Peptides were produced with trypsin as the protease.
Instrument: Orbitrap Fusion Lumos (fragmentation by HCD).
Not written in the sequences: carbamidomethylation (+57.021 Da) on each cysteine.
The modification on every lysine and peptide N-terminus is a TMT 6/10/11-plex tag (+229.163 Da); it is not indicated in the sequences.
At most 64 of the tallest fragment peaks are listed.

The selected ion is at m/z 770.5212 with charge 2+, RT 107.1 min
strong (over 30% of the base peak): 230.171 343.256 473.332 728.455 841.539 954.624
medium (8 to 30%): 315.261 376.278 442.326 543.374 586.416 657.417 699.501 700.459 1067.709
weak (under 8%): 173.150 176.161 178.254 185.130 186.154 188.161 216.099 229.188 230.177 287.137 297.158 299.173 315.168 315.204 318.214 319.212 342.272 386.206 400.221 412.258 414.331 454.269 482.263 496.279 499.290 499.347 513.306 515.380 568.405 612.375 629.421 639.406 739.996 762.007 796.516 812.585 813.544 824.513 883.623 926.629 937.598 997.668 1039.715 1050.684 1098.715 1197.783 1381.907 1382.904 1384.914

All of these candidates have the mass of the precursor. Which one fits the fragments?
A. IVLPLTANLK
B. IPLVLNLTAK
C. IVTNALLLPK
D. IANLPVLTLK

C.

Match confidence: 99%
What each peak is: 185.130 is int(AL), 216.099 is int(TN), 230.171 is tag ion, 287.137 is int(TNA), 297.158 is int(VTN-H2O), 299.173 is int(NAL), 315.168 is int(VTN), 315.261 is a1+, 343.256 is b1+, 376.278 is y1+, 386.206 is int(VTNA), 400.221 is int(TNAL), 412.258 is int(NALL), 414.331 is a2+, 442.326 is b2+, 473.332 is y2+, 515.380 is a3+, 543.374 is b3+, 568.405 is y3-H2O+, 586.416 is y3+, 629.421 is a4+, 639.406 is b4-H2O+, 657.417 is b4+, 699.501 is y4+, 700.459 is a5+, 728.455 is b5+, 762.007 is p-NH3++, 812.585 is y5+, 813.544 is a6+, 824.513 is b6-NH3+, 841.539 is b6+, 883.623 is y6+, 926.629 is a7+, 937.598 is b7-NH3+, 954.624 is b7+, 997.668 is y7+, 1039.715 is a8+, 1050.684 is b8-NH3+, 1067.709 is b8+, 1098.715 is y8+, 1197.783 is y9+